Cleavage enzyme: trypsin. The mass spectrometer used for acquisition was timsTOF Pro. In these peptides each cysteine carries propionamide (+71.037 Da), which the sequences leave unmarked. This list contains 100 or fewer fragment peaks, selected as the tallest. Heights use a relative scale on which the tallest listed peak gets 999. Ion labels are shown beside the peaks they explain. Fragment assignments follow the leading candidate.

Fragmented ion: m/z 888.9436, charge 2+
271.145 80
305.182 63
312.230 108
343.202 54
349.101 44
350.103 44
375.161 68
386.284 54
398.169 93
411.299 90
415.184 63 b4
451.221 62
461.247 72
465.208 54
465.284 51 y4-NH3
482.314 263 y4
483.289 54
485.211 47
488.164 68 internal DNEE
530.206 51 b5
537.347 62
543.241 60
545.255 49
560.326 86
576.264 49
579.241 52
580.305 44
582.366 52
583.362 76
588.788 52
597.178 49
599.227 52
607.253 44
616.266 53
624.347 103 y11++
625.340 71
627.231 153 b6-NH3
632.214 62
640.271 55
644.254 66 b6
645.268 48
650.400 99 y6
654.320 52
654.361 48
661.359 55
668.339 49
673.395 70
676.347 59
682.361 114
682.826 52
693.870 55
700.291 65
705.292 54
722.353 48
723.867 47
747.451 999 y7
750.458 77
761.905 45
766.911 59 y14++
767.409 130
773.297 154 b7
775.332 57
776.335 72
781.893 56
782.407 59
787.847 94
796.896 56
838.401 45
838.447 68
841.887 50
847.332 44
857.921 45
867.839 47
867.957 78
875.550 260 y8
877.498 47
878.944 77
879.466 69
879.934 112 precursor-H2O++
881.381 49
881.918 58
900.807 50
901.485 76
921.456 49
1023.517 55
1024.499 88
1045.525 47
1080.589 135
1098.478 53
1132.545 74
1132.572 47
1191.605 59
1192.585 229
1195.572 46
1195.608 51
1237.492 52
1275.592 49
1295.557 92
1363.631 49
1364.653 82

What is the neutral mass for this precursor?
The neutral mass is 1775.873 Da, from (m/z − 1.00728) × 2.

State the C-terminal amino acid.
The residue is arginine (R).

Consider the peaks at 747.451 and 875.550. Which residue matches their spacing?
With a residue mass of 128.095, lysine (K) matches the gap of 128.099.

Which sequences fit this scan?
(+42.01)-SDGLDNEEKPPAPPLR (confident)

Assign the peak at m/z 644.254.
The identity of the m/z 644.254 peak is b6: the first 6 residues (SDGLDN), charge 1+.

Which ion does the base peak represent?
The signal at m/z 747.451 corresponds to y7, namely the last 7 residues (PPAPPLR), charge 1+.

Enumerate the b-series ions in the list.
b4, b5, b6 and b7.